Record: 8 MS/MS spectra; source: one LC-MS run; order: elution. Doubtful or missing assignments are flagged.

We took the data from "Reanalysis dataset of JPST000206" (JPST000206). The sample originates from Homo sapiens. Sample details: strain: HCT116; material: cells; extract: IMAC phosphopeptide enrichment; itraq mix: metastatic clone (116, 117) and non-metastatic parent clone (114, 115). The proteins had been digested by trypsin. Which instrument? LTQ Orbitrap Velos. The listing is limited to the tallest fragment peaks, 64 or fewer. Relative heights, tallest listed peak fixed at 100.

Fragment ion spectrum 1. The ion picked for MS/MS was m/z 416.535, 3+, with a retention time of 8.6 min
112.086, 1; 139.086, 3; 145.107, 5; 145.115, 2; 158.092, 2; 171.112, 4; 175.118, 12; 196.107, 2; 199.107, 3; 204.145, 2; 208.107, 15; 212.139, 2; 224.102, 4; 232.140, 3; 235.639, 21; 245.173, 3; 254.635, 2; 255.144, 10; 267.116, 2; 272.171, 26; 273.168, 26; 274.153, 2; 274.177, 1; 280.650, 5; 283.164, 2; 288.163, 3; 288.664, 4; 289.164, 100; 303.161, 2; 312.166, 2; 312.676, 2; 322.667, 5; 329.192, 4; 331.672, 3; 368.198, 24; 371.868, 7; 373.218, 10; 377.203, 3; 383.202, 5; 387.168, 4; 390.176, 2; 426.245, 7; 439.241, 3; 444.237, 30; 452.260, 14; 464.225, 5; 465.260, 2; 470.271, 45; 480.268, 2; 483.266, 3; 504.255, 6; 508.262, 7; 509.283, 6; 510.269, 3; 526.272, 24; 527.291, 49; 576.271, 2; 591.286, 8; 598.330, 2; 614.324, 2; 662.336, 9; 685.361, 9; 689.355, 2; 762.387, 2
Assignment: (+144.10)-QPS(+79.97)SPGPTPR - 75%; alternatively (+144.10)-QPSS(+79.97)PGPTPR - 25%
Peaks accounted for for the first candidate:
- 527.291: y(5)
- 470.271: y(4)
- 273.168: b(1)
- 272.171: y(2)
- 526.272: b(4)-H3PO4
- 235.639: y(4)^2+
- 452.260: y(4)-H2O
- 175.118: y(1)
- 373.218: y(3)
- 255.144: y(2)-NH3
- 509.283: y(5)-H2O
- 145.107: whole tag
- 171.112: internal-PT-CO
- 199.107: internal-PT
- 245.173: a(1)
- 439.241: b(3)-H3PO4
- 510.269: y(5)-NH3
- 158.092: y(1)-NH3
- 312.676: y(6)^2+
- 112.086: immonium R-NH3

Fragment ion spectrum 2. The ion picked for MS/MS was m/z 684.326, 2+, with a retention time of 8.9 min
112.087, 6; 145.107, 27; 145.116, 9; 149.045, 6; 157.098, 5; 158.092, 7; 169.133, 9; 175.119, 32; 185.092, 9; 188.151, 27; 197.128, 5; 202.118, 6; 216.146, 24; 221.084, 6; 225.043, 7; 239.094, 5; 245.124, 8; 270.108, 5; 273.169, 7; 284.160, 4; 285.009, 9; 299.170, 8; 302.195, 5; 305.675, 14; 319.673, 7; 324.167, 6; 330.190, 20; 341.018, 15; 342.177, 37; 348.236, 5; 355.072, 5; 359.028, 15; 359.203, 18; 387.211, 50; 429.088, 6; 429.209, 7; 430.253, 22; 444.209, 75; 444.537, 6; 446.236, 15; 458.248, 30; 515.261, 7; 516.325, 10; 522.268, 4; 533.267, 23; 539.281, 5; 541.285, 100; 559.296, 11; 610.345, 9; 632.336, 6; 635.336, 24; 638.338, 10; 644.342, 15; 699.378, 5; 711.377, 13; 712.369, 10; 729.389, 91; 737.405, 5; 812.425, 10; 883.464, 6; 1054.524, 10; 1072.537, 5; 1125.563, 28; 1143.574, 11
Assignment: (+144.10)-AGGGAT(+79.97)PVSSPSR - 99%
Peaks accounted for:
- 541.285: b(6)-H3PO4
- 729.389: y(7)
- 387.211: b(4)
- 342.177: y(3)-NH3
- 175.119: y(1)
- 458.248: b(5)
- 188.151: a(1)
- 145.107: whole tag
- 216.146: b(1)
- 635.336: p-H3PO4^2+
- 533.267: y(5)
- 430.253: a(5)
- 330.190: b(3)
- 359.203: y(3)
- 446.236: y(4)
- 711.377: y(7)-H2O
- 812.425: y(8)-H3PO4
- 638.338: b(7)-H3PO4
- 712.369: y(7)-NH3
- 1054.524: y(12)-H3PO4
- 185.092: internal-SP
- 169.133: internal-PV-CO
- 245.124: y(2)-NH3
- 429.209: y(4)-NH3
- 273.169: b(2)
- 515.261: y(5)-H2O
- 158.092: y(1)-NH3
- 632.336: y(6)
- 883.464: y(9)-H3PO4
- 112.087: immonium R-NH3
- 157.098: internal-SP-CO
- 302.195: a(3)
- 197.128: internal-PV
- 737.405: b(8)-H3PO4
- 284.160: internal-PVS

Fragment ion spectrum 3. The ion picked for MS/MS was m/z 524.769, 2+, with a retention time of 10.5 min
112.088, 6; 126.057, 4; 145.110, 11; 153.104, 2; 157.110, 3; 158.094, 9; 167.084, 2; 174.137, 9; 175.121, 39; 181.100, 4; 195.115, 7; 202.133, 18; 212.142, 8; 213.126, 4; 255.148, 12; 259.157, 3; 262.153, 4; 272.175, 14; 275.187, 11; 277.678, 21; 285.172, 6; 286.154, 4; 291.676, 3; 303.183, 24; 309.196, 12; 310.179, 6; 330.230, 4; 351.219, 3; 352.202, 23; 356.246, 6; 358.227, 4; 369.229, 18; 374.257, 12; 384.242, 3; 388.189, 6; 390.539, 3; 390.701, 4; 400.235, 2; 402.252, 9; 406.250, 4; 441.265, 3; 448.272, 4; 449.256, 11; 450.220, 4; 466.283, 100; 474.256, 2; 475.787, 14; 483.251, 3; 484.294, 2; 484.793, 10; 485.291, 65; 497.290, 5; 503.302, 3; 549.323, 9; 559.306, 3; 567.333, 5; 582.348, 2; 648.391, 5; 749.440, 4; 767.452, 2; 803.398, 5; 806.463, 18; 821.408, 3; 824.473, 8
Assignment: (+144.10)-GTVT(+79.97)PPPR - 99%
Peaks accounted for:
- 466.283: y(4)
- 485.291: b(4)-H3PO4
- 175.121: y(1)
- 303.183: b(2)
- 352.202: y(3)-NH3
- 369.229: y(3)
- 202.133: b(1)
- 272.175: y(2)
- 475.787: p-H3PO4^2+
- 374.257: a(3)
- 255.148: y(2)-NH3
- 449.256: y(4)-NH3
- 275.187: a(2)
- 145.110: whole tag
- 174.137: a(1)
- 549.323: y(5)-H3PO4
- 402.252: b(3)
- 158.094: y(1)-NH3
- 195.115: internal-PP
- 285.172: b(2)-H2O
- 112.088: immonium R-NH3
- 648.391: y(6)-H3PO4
- 749.440: y(7)-H3PO4
- 448.272: y(4)-H2O
- 384.242: b(3)-H2O
- 351.219: y(3)-H2O
- 157.110: y(1)-H2O
- 582.348: b(5)-H3PO4

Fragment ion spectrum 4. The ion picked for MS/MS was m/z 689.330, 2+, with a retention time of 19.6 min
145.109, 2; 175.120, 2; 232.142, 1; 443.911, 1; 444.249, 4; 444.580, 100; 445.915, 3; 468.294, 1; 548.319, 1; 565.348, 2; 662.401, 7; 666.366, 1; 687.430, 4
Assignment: (+144.10)-SS(+79.97)STEPPPPVR - 35%; alternatively (+144.10)-SSS(+79.97)TEPPPPVR - 35%; alternatively (+144.10)-SSST(+79.97)EPPPPVR - 20%
Peaks accounted for for the first candidate:
- 662.401: y(6)
- 175.120: y(1)
- 565.348: y(5)
- 145.109: whole tag
- 232.142: b(1)
- 548.319: y(5)-NH3
- 468.294: y(4)

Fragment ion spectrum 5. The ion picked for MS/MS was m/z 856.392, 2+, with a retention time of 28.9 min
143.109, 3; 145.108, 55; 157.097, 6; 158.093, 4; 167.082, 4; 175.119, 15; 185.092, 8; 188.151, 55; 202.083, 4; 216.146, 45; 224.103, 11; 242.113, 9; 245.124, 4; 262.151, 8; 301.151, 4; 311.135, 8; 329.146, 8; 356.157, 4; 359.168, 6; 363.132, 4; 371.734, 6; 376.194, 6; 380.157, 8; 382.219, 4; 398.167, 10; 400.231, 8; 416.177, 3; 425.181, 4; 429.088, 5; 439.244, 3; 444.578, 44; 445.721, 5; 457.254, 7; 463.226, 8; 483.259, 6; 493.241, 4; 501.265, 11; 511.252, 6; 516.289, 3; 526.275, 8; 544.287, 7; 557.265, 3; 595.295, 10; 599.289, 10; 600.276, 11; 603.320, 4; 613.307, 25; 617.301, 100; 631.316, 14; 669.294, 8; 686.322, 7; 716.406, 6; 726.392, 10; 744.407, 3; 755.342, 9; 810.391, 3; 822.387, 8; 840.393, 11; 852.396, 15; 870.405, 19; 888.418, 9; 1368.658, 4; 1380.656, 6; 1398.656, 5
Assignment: (+144.10)-APSGSSLPSS(+79.97)PGSNSR - 95%; alternatively (+144.10)-APSGSSLPS(+79.97)SPGSNSR - 5%
Peaks accounted for for the first candidate:
- 617.301: y(6)
- 188.151: a(1)
- 145.108: whole tag
- 216.146: b(1)
- 613.307: b(6)-H2O
- 870.405: y(9)-H3PO4
- 175.119: y(1)
- 631.316: b(6)
- 600.276: y(6)-NH3
- 224.103: internal-PSG-H2O
- 599.289: y(6)-H2O
- 726.392: b(7)-H2O
- 242.113: internal-PSG
- 526.275: b(5)-H2O
- 329.146: internal-PSGS
- 262.151: y(2)
- 185.092: internal-PS
- 400.231: b(3)
- 463.226: y(4)
- 457.254: b(4)
- 544.287: b(5)
- 686.322: y(7)-H3PO4
- 157.097: internal-PS-CO
- 376.194: y(3)
- 359.168: y(3)-NH3
- 716.406: a(7)
- 1398.656: y(15)-H3PO4
- 158.093: y(1)-NH3
- 603.320: a(6)
- 202.083: internal-SN
- 167.082: internal-PS-H2O
- 245.124: y(2)-NH3
- 356.157: internal-PGSN
- 382.219: b(3)-H2O
- 744.407: b(7)
- 416.177: internal-PSGSS
- 516.289: a(5)
- 439.244: b(4)-H2O

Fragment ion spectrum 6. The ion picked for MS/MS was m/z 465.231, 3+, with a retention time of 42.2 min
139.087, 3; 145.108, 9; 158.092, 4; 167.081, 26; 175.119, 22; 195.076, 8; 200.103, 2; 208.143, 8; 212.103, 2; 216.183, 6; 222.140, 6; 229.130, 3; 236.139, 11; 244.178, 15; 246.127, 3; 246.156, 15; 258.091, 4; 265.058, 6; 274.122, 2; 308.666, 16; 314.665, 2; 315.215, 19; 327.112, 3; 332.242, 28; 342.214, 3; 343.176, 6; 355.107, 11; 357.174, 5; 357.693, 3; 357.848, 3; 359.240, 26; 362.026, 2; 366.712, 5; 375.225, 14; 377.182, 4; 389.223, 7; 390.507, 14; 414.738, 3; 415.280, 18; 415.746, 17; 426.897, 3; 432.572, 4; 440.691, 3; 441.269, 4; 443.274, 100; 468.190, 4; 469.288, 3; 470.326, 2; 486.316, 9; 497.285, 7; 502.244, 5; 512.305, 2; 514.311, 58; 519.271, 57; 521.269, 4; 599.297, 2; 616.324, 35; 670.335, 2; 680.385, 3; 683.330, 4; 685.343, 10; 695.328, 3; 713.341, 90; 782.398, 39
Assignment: (+144.10)-VAQAPS(+79.97)PC(+57.02)IAR - 99%
Peaks accounted for:
- 443.274: b(3)
- 514.311: b(4)
- 519.271: y(4)
- 782.398: y(7)-H3PO4
- 616.324: y(5)
- 359.240: y(3)
- 175.119: y(1)
- 315.215: b(2)
- 415.280: a(3)
- 308.666: y(5)^2+
- 244.178: b(1)
- 246.156: y(2)
- 685.343: y(6)-H3PO4
- 486.316: a(4)
- 145.108: whole tag
- 497.285: b(4)-NH3
- 265.058: internal-PS(+79.97)
- 343.176: y(6)-H3PO4^2+
- 216.183: a(1)
- 502.244: y(4)-NH3
- 258.091: internal-PC(+57.02)
- 432.572: p-H3PO4^3+
- 158.092: y(1)-NH3
- 246.127: internal-C(+57.02)I-CO
- 229.130: y(2)-NH3
- 680.385: b(6)-H3PO4
- 440.691: y(7)^2+
- 342.214: y(3)-NH3
- 200.103: internal-AQ
- 599.297: y(5)-NH3
- 274.122: internal-C(+57.02)I

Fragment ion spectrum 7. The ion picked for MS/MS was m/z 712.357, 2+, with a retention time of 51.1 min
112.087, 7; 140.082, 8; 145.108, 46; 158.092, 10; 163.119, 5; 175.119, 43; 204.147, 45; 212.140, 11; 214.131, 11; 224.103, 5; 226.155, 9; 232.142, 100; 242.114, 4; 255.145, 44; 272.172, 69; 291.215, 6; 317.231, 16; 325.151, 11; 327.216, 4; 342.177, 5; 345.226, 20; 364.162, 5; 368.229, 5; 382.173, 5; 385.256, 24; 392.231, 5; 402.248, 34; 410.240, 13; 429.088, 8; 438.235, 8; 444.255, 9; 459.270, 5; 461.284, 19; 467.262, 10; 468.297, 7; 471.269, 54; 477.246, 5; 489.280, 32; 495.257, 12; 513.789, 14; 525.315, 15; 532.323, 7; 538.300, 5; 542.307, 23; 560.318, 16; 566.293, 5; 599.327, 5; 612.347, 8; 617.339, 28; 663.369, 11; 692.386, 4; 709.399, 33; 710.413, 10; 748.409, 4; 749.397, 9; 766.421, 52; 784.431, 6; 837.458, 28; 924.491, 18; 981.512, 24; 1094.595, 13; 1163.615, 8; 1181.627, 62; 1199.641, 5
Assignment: (+144.10)-SLGSAGPSGT(+79.97)LPR - 95%; alternatively (+144.10)-SLGSAGPS(+79.97)GTLPR - 5%
Peaks accounted for for the first candidate:
- 232.142: b(1)
- 272.172: y(2)
- 471.269: b(4)-H2O
- 766.421: y(8)-H3PO4
- 145.108: whole tag
- 204.147: a(1)
- 255.145: y(2)-NH3
- 175.119: y(1)
- 402.248: b(3)
- 709.399: y(7)-H3PO4
- 489.280: b(4)
- 837.458: y(9)-H3PO4
- 617.339: b(6)
- 981.512: y(11)-H3PO4
- 385.256: y(3)
- 542.307: b(5)-H2O
- 345.226: b(2)
- 461.284: a(4)
- 924.491: y(10)-H3PO4
- 560.318: b(5)
- 317.231: a(2)
- 525.315: y(5)-H3PO4
- 1094.595: y(12)-H3PO4
- 663.369: p-H3PO4^2+
- 710.413: y(7)-H3PO4 isotope
- 158.092: y(1)-NH3
- 612.347: y(6)-H3PO4
- 468.297: y(4)-H3PO4
- 112.087: immonium R-NH3
- 532.323: a(5)
- 599.327: b(6)-H2O
- 368.229: y(3)-NH3
- 224.103: internal-GPS-H2O
- 327.216: b(2)-H2O
- 242.114: internal-GPS

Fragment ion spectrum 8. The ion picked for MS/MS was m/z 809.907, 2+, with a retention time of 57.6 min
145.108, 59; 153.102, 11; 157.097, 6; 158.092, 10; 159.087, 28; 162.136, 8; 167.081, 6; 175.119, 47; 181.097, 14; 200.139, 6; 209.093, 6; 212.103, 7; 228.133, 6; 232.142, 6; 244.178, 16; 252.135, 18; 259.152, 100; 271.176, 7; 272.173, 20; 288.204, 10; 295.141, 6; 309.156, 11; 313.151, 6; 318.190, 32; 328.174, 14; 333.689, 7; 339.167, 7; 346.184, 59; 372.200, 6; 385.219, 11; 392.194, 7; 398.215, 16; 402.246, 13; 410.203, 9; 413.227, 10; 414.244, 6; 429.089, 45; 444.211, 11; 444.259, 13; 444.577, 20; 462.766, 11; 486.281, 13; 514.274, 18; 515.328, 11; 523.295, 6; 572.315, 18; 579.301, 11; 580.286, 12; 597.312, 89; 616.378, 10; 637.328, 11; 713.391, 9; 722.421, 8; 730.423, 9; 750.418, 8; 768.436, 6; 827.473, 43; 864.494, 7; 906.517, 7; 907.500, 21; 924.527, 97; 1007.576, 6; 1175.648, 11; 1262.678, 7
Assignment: (+144.10)-NSPAT(+79.97)PPNTLNLR - 99%
Peaks accounted for:
- 259.152: b(1)
- 924.527: y(8)
- 597.312: b(5)-H3PO4
- 145.108: whole tag
- 346.184: b(2)
- 175.119: y(1)
- 827.473: y(7)
- 318.190: a(2)
- 907.500: y(8)-NH3
- 514.274: b(4)
- 328.174: b(2)-H2O
- 486.281: a(4)
- 402.246: y(3)
- 637.328: internal-PPNTLN
- 462.766: y(8)^2+
- 1175.648: y(11)-H3PO4
- 385.219: y(3)-NH3
- 515.328: y(4)
- 309.156: internal-PPN
- 616.378: y(5)
- 158.092: y(1)-NH3
- 288.204: y(2)
- 713.391: y(6)-NH3
- 730.423: y(6)
- 410.203: internal-PPNT
- 906.517: y(8)-H2O
- 1262.678: y(12)-H3PO4
- 212.103: internal-PN
- 271.176: y(2)-NH3
- 313.151: internal-PNT
- 228.133: internal-LN
- 295.141: internal-PNT-H2O
- 523.295: internal-PPNTL
- 414.244: y(7)^2+
- 200.139: internal-LN-CO